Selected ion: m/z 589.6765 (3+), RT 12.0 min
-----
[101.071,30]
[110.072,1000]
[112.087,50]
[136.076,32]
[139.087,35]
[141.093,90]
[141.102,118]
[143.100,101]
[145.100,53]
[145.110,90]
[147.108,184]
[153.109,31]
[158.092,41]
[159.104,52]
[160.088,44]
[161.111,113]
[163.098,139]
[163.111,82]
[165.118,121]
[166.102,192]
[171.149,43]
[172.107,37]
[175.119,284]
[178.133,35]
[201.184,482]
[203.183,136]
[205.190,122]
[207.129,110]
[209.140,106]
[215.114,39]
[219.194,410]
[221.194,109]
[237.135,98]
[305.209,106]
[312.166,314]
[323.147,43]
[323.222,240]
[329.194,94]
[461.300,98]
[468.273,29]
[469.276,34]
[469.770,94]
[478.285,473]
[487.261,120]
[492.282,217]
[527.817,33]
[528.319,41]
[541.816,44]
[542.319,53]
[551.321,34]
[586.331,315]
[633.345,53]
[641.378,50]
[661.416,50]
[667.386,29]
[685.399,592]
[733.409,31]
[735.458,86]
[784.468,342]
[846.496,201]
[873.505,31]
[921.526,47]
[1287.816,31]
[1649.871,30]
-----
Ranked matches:
* LK[iTRAQ8plex]DGQHVVVGTPGR [0.99]
Modified residues: an iTRAQ 8-plex tag on K2
Molecular formula: C70[13C]7H131N24[15N]O22
Precursor mass error: -1.6 ppm
Explained intensity: 48%
Cleavages seen: 8 of 13
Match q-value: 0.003
Stretches of unproven order: L1-D3, G4-Q5, G10-T11, P12-G13
Identified fragments:
-----
[101.071,30] "imm Q"
[110.072,1000] "imm H"
[112.087,50] "imm R-17"
[136.076,32] "?"
[139.087,35] "?"
[141.093,90] "?"
[141.102,118] "?"
[143.100,101] "?"
[145.100,53] "?"
[145.110,90] "?"
[147.108,184] "?"
[153.109,31] "?"
[158.092,41] "y1-17"
[159.104,52] "?"
[160.088,44] "?"
[161.111,113] "?"
[163.098,139] "?"
[163.111,82] "?"
[165.118,121] "?"
[166.102,192] "?"
[171.149,43] "?"
[172.107,37] "?"
[175.119,284] "y1"
[178.133,35] "?"
[201.184,482] "?"
[203.183,136] "?"
[205.190,122] "?"
[207.129,110] "?"
[209.140,106] "int(HV-28)"
[215.114,39] "y2-17"
[219.194,410] "?"
[221.194,109] "?"
[237.135,98] "int(HV)"
[305.209,106] "?"
[312.166,314] "y3-17"
[323.147,43] "int(GQH)"
[323.222,240] "?"
[329.194,94] "y3"
[461.300,98] "?"
[468.273,29] "?"
[469.276,34] "?"
[469.770,94] "?"
[478.285,473] "?"
[487.261,120] "y5"
[492.282,217] "b6^2"
[527.817,33] "?"
[528.319,41] "?"
[541.816,44] "b7^2"
[542.319,53] "b7^2 iso1"
[551.321,34] "?"
[586.331,315] "y6"
[633.345,53] "?"
[641.378,50] "?"
[661.416,50] "b3"
[667.386,29] "y7-18"
[685.399,592] "y7"
[733.409,31] "?"
[735.458,86] "?"
[784.468,342] "y8"
[846.496,201] "b5"
[873.505,31] "?"
[921.526,47] "y9"
[1287.816,31] "?"
[1649.871,30] "?"
-----

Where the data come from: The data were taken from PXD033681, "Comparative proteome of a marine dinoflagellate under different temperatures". The sample was prepared from Prorocentrum donghaiense. The study asks how temperature changes the proteome of the marine dinoflagellate Prorocentrum donghaiense. Cultures were acclimated semi-continuously at 19, 22, 25 and 28 °C, and two biological replicates per temperature were combined in one iTRAQ 8-plex set that was fractionated before LC-MS/MS. Sample details: material: cells; medium: K medium in filtered seawater (30 psu); itraq mix: 19, 22, 25 and 28 °C, two biological replicates each. Digestion: trypsin. For these measurements the instrument was Q Exactive and fragmentation was done by HCD.